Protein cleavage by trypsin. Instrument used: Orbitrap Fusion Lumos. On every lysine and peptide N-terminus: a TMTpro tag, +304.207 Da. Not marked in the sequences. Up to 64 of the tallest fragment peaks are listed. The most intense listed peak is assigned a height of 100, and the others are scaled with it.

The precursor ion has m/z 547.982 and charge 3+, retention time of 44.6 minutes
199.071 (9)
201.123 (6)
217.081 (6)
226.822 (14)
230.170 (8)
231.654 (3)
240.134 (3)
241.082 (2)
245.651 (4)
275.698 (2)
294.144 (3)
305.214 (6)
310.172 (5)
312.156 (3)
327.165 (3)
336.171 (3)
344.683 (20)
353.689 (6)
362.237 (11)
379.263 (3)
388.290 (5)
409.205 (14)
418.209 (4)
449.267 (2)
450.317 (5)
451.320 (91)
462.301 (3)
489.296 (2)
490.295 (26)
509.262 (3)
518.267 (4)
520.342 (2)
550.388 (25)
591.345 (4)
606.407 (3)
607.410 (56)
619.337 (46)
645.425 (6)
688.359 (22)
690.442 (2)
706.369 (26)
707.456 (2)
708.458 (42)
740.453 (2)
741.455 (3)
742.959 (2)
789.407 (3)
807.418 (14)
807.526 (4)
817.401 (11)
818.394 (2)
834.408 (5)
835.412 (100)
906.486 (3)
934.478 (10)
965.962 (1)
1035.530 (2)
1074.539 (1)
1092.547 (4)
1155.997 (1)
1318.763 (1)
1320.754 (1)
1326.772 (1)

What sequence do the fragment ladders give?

The 3+ precursor at m/z 547.982 corresponds to a neutral mass of 1640.924 Da.

y series, read from the C-terminus, beginning at water plus a proton (19.018):
y1 451.320: +432.302 = K(+304.21)
y2 550.388: +99.068 = V
y3 607.410: +57.022 = G
y4 708.458: +101.048 = T
y5 807.526: +99.068 = V
Whole peptide (MH+) minus the last y ion: 834.41 = a gap that this step does not resolve

The b-ion series, read from the N-terminus, with a start of 1.007 (one proton):
b1 362.237: +361.230 = G with the terminal +304.21
b2 490.295: +128.058 = Q
b3 619.337: +129.042 = E
b4 706.369: +87.032 = S
b5 835.412: +129.043 = E
b6 934.478: +99.066 = V
b7 1035.530: +101.052 = T
b8 1092.547: +57.017 = G
Subtract the last b ion from the whole peptide (MH+, less water): 531.37 = a gap (could be K(+304.21) + V, in either order)

The peptide in the match is GQESEVTGVK, at 1640.923 Da by calculation.

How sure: 0.99
Assigned peaks: 451.320 y1, 550.388 y2, 275.698 y2++, 607.410 y3, 708.458 y4, 807.526 y5, 362.237 b1, 490.295 b2, 619.337 b3, 706.369 b4, 835.412 b5, 934.478 b6, 1035.530 b7, 1092.547 b8, 690.442 y4-H2O, 688.359 b4-H2O, 817.401 b5-H2O, 1074.539 b8-H2O, 462.301 a2, 591.345 a3, 807.418 a5, 906.486 a6, 199.071 int. ES-H2O, 201.123 int. VT, 217.081 int. ES, 305.214 whole tag